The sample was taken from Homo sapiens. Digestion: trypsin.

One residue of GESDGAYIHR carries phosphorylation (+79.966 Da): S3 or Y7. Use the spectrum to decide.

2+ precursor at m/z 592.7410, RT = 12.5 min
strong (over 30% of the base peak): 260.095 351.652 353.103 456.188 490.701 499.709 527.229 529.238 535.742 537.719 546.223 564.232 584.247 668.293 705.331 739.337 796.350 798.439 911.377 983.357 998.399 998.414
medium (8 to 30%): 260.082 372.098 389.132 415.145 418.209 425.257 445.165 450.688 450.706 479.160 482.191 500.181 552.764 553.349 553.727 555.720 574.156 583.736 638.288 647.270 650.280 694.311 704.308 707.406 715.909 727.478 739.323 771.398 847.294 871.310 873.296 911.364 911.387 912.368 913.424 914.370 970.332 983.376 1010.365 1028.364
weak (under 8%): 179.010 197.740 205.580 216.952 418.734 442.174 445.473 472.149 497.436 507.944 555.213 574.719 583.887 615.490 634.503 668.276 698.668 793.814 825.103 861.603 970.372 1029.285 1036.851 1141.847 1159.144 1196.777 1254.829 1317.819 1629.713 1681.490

Y7 carries the modification: GESDGAY[Phospho]IHR. Supporting ion data: y7^2+ at 456.188, y4 at 668.293 and y6 at 796.350. Fit: Y7, not S3.

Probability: 0.99
Assigned peaks:
668.293 y4
796.350 y6
998.414 y8
499.709 y8^2+
564.232 y9^2+
490.701 y8-H2O^2+
456.188 y7^2+
911.377 y7
389.132 b4
372.098 int. GAY[Phospho]
583.736 parent-H2O^2+
1010.365 b9
739.323 y5
425.257 y3
555.720 y9-NH3^2+
873.296 b8
650.280 y4-H2O